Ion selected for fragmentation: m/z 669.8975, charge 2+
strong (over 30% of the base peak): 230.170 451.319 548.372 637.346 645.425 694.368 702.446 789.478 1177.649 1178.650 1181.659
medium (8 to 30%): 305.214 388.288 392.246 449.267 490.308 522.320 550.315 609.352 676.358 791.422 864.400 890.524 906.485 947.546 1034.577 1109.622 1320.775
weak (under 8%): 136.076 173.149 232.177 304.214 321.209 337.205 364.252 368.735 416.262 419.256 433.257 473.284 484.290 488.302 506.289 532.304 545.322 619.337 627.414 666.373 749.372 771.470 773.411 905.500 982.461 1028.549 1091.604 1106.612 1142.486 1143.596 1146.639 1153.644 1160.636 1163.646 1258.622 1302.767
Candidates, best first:
- [+304.2071]-SGTSGPPK[+304.2071] (99%)
Monoisotopic mass: 1337.7800 Da
Error: +0.3 ppm
Cleavages seen: 7 of 7
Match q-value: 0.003
Observed mass: 1337.780 Da
Cleavage: one end was not made by the enzyme
Order not fixed by the main ion series: none
What each peak is: intact tag at 305.214; a1 at 364.252; b1 at 392.246; b2 at 449.267; y1 at 451.319; a3 at 522.320; b3-H2O at 532.304; y2 at 548.372; b3 at 550.315; a4 at 609.352; b4-H2O at 619.337; y3-H2O at 627.414; b4 at 637.346; y3 at 645.425; a5 at 666.373; b5-H2O at 676.358; b5 at 694.368; y4 at 702.446; y5-H2O at 771.470; b6-H2O at 773.411; y5 at 789.478; b6 at 791.422; y6 at 890.524; y7 at 947.546

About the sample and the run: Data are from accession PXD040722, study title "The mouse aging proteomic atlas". The sample was sourced from Mus musculus. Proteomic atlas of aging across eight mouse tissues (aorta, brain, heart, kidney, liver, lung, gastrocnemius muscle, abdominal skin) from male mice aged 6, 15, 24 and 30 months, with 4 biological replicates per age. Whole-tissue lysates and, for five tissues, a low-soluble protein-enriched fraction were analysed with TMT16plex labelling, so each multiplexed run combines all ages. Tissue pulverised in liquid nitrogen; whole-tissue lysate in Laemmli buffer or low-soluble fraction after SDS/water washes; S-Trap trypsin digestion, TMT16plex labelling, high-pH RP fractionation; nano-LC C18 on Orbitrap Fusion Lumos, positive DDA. Recorded for this sample: strain: C57BL/6J; genotype: wild type; mixed in run: ages 6, 15, 24 and 30 months. Enzymatic digestion was performed using trypsin. Analysis was carried out on Orbitrap Fusion Lumos.